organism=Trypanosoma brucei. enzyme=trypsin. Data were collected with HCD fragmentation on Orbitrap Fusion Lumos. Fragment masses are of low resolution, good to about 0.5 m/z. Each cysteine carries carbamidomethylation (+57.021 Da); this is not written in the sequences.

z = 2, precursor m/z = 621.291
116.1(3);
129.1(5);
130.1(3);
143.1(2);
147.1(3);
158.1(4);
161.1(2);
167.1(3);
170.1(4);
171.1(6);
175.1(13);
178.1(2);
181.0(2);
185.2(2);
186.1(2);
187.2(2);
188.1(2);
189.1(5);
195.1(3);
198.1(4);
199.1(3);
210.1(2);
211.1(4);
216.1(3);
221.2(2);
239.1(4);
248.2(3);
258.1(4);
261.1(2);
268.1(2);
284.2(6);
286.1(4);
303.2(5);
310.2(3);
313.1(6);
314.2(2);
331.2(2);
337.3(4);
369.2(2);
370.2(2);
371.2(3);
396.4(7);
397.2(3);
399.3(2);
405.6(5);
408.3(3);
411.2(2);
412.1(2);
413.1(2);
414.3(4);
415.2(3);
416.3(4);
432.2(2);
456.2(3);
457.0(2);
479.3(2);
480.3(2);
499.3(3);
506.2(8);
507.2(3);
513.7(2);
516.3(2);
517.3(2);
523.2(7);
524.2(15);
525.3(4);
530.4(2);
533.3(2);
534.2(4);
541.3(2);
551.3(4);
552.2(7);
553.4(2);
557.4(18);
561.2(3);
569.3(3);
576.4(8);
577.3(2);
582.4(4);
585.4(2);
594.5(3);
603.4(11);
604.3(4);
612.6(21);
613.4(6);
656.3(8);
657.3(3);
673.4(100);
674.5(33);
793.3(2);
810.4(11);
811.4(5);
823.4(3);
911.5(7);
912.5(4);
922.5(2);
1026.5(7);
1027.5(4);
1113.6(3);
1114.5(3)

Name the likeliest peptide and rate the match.
QSDTHPCLQR (high, 99%)

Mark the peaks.
175.1 → y1
188.1 → a2
198.1 → b2-18
216.1 → b2
313.1 → b3-18
331.2 → b3
399.3 → y3-17
414.3 → b4-18
416.3 → y3
432.2 → b4
541.3 → a5
551.3 → b5-18
552.2 → b5-17
553.4 → b5-17+i
557.4 → y9(2+)
569.3 → b5
576.4 → y4
577.3 → y4+i
612.6 → p-18(2+)
656.3 → y5-17
657.3 → y5-17+i
673.4 → y5
674.5 → y5+i
810.4 → y6
811.4 → y6+i
911.5 → y7
912.5 → y7+i
1026.5 → y8
1027.5 → y8+i
1113.6 → y9

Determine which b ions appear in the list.
b2, b3, b4 and b5.

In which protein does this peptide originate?
Succinate dehydrogenase subunit (Tb08.26E13.310, Q57X18), residues 321 to 330.